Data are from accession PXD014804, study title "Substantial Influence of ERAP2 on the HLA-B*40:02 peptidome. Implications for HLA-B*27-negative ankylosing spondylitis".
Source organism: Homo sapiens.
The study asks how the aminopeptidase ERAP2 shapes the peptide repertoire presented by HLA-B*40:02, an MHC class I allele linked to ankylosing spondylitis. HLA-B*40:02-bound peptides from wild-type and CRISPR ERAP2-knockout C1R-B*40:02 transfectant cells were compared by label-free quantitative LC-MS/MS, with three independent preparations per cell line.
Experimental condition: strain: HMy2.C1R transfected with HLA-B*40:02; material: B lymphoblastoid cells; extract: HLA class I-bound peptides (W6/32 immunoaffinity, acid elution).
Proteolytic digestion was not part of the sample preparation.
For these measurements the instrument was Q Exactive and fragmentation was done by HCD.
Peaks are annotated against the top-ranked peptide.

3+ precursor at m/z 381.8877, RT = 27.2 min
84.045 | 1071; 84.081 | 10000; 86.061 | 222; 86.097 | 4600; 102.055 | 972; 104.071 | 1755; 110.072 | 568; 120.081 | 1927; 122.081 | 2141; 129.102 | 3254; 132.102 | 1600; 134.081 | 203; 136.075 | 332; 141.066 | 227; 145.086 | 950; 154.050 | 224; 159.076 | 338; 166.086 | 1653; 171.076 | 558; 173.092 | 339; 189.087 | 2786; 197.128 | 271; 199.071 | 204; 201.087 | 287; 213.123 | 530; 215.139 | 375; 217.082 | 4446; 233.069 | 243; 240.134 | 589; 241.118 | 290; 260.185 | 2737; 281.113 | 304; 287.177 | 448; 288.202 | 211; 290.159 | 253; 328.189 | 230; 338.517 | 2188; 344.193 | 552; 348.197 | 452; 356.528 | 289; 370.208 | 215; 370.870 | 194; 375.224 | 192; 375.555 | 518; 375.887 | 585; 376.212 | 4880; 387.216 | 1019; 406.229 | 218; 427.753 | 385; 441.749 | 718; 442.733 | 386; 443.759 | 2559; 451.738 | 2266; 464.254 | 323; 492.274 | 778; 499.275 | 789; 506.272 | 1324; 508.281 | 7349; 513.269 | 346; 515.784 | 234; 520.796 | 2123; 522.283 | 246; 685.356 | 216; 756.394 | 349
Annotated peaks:
imm(E-H2O) 84.045
imm(K-NH3) 84.081
imm(L/I) 86.097
imm(E) 102.055
y1 132.102
b4-NH3(2+) 213.123
b2-H2O 240.134
b2-NH3 241.118
y4(2+) 287.177
y2 288.202
precursor-H2O(3+) 375.887
precursor-NH3(3+) 376.212
y6(2+) 387.216
y7(2+) 443.759
y8-H2O(2+) 499.275
y8(2+) 508.281
y5-NH3 685.356
y6-NH3 756.394
Possible sequences:
- KELAERERL | 0.99
Modifications: none
Elemental formula: C48H86N16O16
Error: +0.4 ppm
Matched intensity: 48%
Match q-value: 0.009
Protein match: Protein diaphanous homolog 3 (DIAPH3, Q9NSV4)
Protein positions: 1032-1040
Observed mass: 1142.641 Da
Residues whose order the peaks leave open: A4-E5, R6-E7